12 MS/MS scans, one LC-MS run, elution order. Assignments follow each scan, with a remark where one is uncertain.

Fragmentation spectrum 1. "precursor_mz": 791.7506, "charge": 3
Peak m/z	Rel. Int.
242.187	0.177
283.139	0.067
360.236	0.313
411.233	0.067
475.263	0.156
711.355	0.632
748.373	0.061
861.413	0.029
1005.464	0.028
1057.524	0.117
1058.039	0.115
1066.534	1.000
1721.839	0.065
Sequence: LKPGQKPQQTYVEQC[Carbamidomethyl]LN[Deamidated]GRK
P(correct): 90%
Fragment annotation: 242.187 b_2 | 283.139 int. PGQ | 360.236 y_3 | 411.233 int. KPGQ | 475.263 y_4 | 711.355 y_18+++ | 748.373 y_6 | 861.413 y_14++ | 1005.464 y_8 | 1057.524 y_18-H2O++ | 1058.039 y_18-NH3++ | 1066.534 y_18++ | 1721.839 y_14

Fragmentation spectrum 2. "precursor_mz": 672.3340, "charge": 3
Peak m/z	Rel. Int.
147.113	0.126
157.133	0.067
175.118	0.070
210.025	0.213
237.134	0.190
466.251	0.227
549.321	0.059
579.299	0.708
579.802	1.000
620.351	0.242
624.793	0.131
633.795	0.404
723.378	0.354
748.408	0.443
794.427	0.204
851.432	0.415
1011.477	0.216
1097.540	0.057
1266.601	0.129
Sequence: VHAQLAQPGTC[Carbamidomethyl]GAGYNTLR at M+1
P(correct): 99%
Fragment annotation: 175.118 y_1 | 237.134 b_2 | 549.321 b_5 | 620.351 b_6 | 624.793 y_12-H2O++ | 633.795 y_12++ | 723.378 y_6 | 748.408 b_7 | 794.427 y_7 | 851.432 y_8 | 1011.477 y_9 | 1266.601 y_12

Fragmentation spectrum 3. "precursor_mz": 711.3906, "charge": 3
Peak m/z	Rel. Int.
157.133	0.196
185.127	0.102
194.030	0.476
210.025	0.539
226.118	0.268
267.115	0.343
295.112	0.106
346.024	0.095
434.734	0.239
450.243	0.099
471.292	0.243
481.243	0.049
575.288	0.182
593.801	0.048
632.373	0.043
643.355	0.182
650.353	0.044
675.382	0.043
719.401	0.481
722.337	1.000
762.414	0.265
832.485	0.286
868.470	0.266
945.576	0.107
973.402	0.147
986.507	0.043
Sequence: PQTKHPSNAPQLLSSVTVAR at M+1
P(correct): 90%
Fragment annotation: 226.118 b_2 | 450.243 int. KHPS | 481.243 b_9++ | 575.288 b_5-NH3 | 593.801 b_11++ | 632.373 y_6 | 650.353 b_12++ | 719.401 y_7 | 832.485 y_8 | 945.576 y_9

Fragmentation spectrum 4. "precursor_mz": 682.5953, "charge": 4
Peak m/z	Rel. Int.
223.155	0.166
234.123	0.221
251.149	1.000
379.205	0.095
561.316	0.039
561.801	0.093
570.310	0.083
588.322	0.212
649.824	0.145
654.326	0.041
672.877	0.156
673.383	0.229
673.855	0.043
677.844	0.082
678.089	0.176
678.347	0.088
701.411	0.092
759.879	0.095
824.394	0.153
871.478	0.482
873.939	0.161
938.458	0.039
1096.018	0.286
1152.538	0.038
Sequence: LHTAISDLEVENHDEKGHLWNLR at M+1
P(correct): 90%
Fragment annotation: 223.155 a_2 | 251.149 b_2 | 570.310 y_4-H2O | 588.322 y_4 | 677.844 p-H2O++++ | 678.089 p-NH3++++ | 701.411 y_5 | 759.879 y_12++ | 824.394 y_13++ | 873.939 y_14++ | 938.458 y_15++ | 1096.018 y_18++

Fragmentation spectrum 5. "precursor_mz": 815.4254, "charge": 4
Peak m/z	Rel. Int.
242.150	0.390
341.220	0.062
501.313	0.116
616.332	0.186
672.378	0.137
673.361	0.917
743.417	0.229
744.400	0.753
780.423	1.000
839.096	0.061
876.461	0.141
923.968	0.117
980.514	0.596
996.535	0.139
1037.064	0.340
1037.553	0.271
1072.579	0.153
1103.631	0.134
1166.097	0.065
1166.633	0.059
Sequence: LQVIVDHALKGEHYDQLIAADNAAGN[Deamidated]QVVR
P(correct): 70%
Alternative assignments: IQVIVDHALKGEHYDQLIAADNAAGN[Deamidated]QVVR [10%]; something else [20%]
Fragment annotation (best match): 242.150 b_2 | 341.220 b_3 | 501.313 y_4 | 616.332 y_5 | 673.361 y_6 | 744.400 y_7 | 839.096 b_23+++ | 923.968 b_16++ | 980.514 b_17++ | 1037.064 b_18++ | 1072.579 b_19++

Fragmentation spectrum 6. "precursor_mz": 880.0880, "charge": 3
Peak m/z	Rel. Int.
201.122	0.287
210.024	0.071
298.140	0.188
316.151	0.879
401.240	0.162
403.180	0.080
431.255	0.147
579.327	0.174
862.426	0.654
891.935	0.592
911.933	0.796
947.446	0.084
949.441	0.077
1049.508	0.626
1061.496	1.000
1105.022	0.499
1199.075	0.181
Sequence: LSDISPMAPAAGPHEEVITC[Carbamidomethyl]DLADK at M+1
P(correct): 90%
Fragment annotation: 201.122 b_2 | 298.140 b_3-H2O | 316.151 b_3 | 403.180 y_7-NH3++ | 911.933 y_17++ | 947.446 y_18++ | 1061.496 y_20++ | 1105.022 y_21++

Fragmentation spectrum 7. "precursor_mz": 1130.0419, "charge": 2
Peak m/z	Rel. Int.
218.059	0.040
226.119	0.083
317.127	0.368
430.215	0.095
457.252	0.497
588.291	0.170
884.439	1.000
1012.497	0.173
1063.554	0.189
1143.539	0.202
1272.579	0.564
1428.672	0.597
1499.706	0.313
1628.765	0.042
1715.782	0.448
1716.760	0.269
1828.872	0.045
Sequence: GC[Carbamidomethyl]VLLSEAGVEMQPAQMPNAR at M+1
P(correct): 99%
Fragment annotation: 218.059 b_2 | 226.119 int. QP | 317.127 b_3 | 430.215 b_4 | 457.252 y_4 | 588.291 y_5 | 884.439 y_8 | 1012.497 y_9 | 1143.539 y_10 | 1272.579 y_11 | 1428.672 y_13 | 1499.706 y_14 | 1715.782 y_16 | 1828.872 y_17

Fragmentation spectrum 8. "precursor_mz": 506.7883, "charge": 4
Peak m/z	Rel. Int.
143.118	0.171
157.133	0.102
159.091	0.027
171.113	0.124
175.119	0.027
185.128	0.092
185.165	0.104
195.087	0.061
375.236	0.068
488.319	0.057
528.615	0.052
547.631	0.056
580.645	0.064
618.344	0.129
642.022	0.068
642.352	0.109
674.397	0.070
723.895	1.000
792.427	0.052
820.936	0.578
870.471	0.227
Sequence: VALVGHPNREYLWLLSR at M+1
P(correct): 99%
Fragment annotation: 143.118 a_2 | 157.133 int. AL-CO | 159.091 immonium W | 171.113 b_2 | 175.119 y_1 | 185.128 int. AL | 195.087 int. GH | 375.236 y_3 | 488.319 y_4 | 528.615 y_12+++ | 547.631 y_13+++ | 580.645 y_14+++ | 618.344 y_9++ | 642.022 y_16+++ | 642.352 y_16+++ M+1 | 674.397 b_7 | 723.895 y_11++ | 792.427 y_12++ | 820.936 y_13++ | 870.471 y_14++

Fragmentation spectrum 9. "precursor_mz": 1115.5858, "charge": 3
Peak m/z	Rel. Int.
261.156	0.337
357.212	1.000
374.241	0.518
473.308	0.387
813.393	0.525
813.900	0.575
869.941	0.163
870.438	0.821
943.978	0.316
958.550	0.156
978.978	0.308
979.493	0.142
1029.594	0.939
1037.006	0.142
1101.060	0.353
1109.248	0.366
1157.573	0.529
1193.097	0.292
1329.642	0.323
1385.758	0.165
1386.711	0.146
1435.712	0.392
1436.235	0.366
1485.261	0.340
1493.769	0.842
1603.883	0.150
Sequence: KLDPN[Deamidated]LDHESPLHELFADQLASADLVVLNK at M+2
P(correct): 90%
Fragment annotation: 261.156 y_2 | 357.212 b_3 | 374.241 y_3 | 473.308 y_4 | 813.900 b_14++ | 870.438 b_15++ | 943.978 b_16++ | 958.550 y_9 | 979.493 b_17++ | 1029.594 y_10 | 1037.006 b_18++ | 1109.248 p-NH3+++ | 1157.573 b_20++ | 1193.097 b_21++ | 1329.642 b_24++ | 1385.758 y_13 | 1435.712 b_26++ | 1436.235 y_26-H2O++ | 1485.261 b_27++ | 1493.769 y_27++ | 1603.883 y_15

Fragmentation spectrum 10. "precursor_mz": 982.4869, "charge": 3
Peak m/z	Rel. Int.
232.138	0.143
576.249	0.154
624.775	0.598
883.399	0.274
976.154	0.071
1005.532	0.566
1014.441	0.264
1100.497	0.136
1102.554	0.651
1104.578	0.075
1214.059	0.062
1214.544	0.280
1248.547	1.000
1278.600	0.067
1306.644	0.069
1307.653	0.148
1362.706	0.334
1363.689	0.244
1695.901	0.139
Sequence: KLFKEVLDLEFGEFPHMTFEEAMR at M+2
P(correct): 60%
Alternative assignments: something else [40%]
Fragment annotation: 576.249 y_9++ | 624.775 y_10++ | 883.399 y_7 | 976.154 p-NH3+++ | 1014.441 y_8 | 1214.059 y_20++ | 1248.547 y_10 | 1695.901 b_14

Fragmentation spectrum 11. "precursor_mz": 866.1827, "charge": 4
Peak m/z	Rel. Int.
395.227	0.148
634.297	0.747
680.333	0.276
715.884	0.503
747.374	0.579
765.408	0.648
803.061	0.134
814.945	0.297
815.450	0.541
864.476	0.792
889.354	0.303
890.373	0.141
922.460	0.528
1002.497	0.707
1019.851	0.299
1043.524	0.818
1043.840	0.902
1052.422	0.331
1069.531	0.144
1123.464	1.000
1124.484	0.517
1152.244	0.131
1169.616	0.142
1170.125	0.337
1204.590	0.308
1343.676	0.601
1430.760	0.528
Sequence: HWYESWYAPNNATLVVVGDVTADEVKGLAQK at M+1
P(correct): 30%
Alternative assignments: HWYESWYAPN[Deamidated]NATLVVVGDVTADEVKGLAQK [15%]; HWYESWYAPNN[Deamidated]ATLVVVGDVTADEVKGLAQK [15%]; something else [40%]
Fragment annotation (best match): 715.884 y_14++ | 765.408 y_15++ | 814.945 y_16++ | 815.450 y_16++ M+1 | 864.476 y_17++ | 889.354 b_6 | 1052.422 b_7 | 1123.464 b_8 | 1169.616 y_23++ | 1170.125 y_23++ M+1 | 1430.760 y_14

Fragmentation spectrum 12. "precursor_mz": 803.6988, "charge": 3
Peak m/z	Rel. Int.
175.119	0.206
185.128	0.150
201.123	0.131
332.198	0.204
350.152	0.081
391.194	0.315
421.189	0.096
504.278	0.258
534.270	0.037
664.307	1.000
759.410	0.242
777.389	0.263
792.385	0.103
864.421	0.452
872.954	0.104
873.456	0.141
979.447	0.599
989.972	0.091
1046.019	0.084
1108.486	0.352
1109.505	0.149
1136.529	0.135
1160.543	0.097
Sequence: IAFMAWNGFNFEDSIC[Carbamidomethyl]LSER at M+2
P(correct): 65%
Alternative assignments: IAFMAWN[Deamidated]GFNFEDSIC[Carbamidomethyl]LSER at M+1 [30%]
Fragment annotation (best match): 175.119 y_1 | 185.128 b_2 | 201.123 int. SI | 332.198 b_3 | 350.152 int. AFM | 391.194 y_3 | 421.189 int. AFMA | 504.278 y_4 | 534.270 b_5 | 664.307 y_5 | 777.389 y_6 | 864.421 y_7 | 979.447 y_8 | 1108.486 y_9

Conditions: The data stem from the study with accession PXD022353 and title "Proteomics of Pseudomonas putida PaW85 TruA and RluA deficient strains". Material from Pseudomonas putida KT2440 was analysed. Recorded for this sample: strain: PaW85 (KT2440 isogenic); material: whole cells; genotype: wild type; medium: M9 glucose + casamino acids; time: mid-log phase. The protease here was trypsin. Measured on LTQ Orbitrap XL.